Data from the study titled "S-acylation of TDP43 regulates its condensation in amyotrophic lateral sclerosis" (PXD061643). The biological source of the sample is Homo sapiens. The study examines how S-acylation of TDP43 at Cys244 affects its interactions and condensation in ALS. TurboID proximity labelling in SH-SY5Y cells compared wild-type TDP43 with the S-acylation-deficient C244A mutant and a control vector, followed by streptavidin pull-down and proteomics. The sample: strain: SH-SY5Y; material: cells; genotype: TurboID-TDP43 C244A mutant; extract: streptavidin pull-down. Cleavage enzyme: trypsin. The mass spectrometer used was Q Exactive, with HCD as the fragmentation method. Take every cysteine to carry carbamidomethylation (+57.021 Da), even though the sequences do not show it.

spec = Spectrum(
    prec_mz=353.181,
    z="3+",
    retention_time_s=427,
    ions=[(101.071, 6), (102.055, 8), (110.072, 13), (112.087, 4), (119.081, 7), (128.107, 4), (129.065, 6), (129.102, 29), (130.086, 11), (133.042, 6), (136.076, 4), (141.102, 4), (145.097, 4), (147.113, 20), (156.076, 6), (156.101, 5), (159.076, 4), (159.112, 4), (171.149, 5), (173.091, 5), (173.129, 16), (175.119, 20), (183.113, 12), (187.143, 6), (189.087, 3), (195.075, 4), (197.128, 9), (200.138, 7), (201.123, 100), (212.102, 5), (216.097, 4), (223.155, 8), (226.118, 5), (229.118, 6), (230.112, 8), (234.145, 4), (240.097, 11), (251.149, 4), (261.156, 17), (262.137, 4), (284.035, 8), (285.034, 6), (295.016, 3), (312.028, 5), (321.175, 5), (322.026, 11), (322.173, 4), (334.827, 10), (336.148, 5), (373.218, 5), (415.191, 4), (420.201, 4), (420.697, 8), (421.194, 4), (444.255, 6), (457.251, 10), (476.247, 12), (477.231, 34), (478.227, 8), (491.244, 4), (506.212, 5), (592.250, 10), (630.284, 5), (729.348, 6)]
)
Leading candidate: VTQVDGHSSK (confidence 99%)
Modified residues: none; Molecular formula: C43H72N14O17; Bond coverage: 6 of 9; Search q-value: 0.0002; From protein: Eukaryotic translation elongation factor 1 epsilon-1 (EEF1E1, O43324); Location: 79-88; Taxon: Homo sapiens; Neutral mass: 1056.521 Da; Order not fixed by the main ion series: V1-T2, D5-H7
Peak labels: 101.07 Imm-Q; 110.07 Imm-H; 129.10 y1-H2O; 130.09 y1-NH3; 147.11 y1; 173.13 a2; 183.11 b2-H2O; 201.12 b2; 234.15 y2; 321.18 y3; 420.20 y8-H2O(2+); 420.70 y8-NH3(2+); 630.28 y6; 729.35 y7